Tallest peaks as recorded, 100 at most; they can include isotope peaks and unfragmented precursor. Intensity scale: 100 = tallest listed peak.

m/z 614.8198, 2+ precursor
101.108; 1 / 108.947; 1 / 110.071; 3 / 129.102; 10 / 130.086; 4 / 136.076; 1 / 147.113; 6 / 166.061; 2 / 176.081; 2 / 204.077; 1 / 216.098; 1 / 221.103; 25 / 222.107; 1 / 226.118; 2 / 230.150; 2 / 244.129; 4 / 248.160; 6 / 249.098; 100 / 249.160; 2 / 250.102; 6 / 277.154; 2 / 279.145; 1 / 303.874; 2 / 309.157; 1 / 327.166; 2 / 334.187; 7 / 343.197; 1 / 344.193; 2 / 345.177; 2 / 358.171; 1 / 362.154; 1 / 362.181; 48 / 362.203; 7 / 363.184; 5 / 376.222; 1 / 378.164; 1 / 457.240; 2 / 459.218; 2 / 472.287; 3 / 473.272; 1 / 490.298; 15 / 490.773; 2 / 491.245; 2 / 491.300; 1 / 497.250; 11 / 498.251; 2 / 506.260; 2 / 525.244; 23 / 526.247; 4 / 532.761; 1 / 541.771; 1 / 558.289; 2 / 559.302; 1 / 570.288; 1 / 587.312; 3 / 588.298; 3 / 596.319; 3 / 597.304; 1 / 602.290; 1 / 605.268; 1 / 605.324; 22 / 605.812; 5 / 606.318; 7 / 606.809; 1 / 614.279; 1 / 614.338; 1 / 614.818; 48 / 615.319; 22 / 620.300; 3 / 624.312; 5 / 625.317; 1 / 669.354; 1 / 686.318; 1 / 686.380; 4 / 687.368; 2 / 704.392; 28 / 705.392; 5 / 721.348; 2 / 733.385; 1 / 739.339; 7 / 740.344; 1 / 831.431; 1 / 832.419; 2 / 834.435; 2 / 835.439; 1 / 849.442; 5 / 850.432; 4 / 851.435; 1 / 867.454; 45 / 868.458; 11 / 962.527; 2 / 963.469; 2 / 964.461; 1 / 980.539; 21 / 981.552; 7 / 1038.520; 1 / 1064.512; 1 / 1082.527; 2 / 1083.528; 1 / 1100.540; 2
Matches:
  (-17.03)-QHLYVDKNTK (prob. 99%)
Error: +0.2 ppm; Cleavages seen: 9 of 9; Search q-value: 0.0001; From protein: Succinate--CoA ligase [ADP/GDP-forming] subunit alpha, mitochondrial (SUCLG1, P53597); Protein's organism: Homo sapiens
Peak annotations:
101.108 K immonium
110.071 H immonium
129.102 y1-H2O
130.086 y1-NH3
136.076 Y immonium
147.113 y1
216.098 int. NT
221.103 a2
222.107 a2 M+1
230.150 y2-H2O
244.129 int. DK
248.160 y2
249.098 b2
249.160 int. LY-CO
250.102 b2 M+1
277.154 int. LY
334.187 a3
343.197 int. VDK
344.193 y3-H2O
345.177 y3-NH3
358.171 int. DKN
362.181 b3
362.203 y3
363.184 b3 M+1
376.222 int. LYV
378.164 int. YVD
457.240 int. VDKN
459.218 int. DKNT
472.287 y4-H2O
473.272 y4-NH3
490.298 y4
490.773 y8^2+
491.245 b8^2+
491.300 y4 M+1
497.250 a4
498.251 a4 M+1
506.260 int. YVDK
525.244 b4
526.247 b4 M+1
532.761 b9-H2O^2+
541.771 b9^2+
559.302 y9^2+
587.312 y5-H2O
588.298 y5-NH3
596.319 a5
605.324 y5
605.812 prec-H2O^2+
606.318 prec-H2O^2+ M+1
614.818 prec^2+
615.319 prec^2+ M+1
624.312 b5
625.317 b5 M+1
686.380 y6-H2O
687.368 y6-NH3
704.392 y6
705.392 y6 M+1
739.339 b6
740.344 b6 M+1
849.442 y7-H2O
850.432 y7-NH3
851.435 y7-NH3 M+1
867.454 y7
868.458 y7 M+1
962.527 y8-H2O
963.469 b8-H2O
980.539 y8
1064.512 b9-H2O
1082.527 b9
1083.528 b9 M+1

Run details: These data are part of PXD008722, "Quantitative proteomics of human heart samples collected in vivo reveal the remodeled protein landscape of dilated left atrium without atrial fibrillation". The sample comes from Homo sapiens. Tissue homogenized, TCA precipitated, reduced/alkylated, Lys-C/trypsin in-solution digest, C18 SepPak desalting, high-pH reversed-phase prefractionation into 12 fractions; nano-LC C18 1 h gradient, Q Exactive HF, positive ESI, data-dependent Top12 HCD. Conditions of this sample: material: right atrium biopsy; clinical group: mitral valve regurgitation; fraction: 2. For digestion, trypsin was used. Note that fragmentation was by HCD.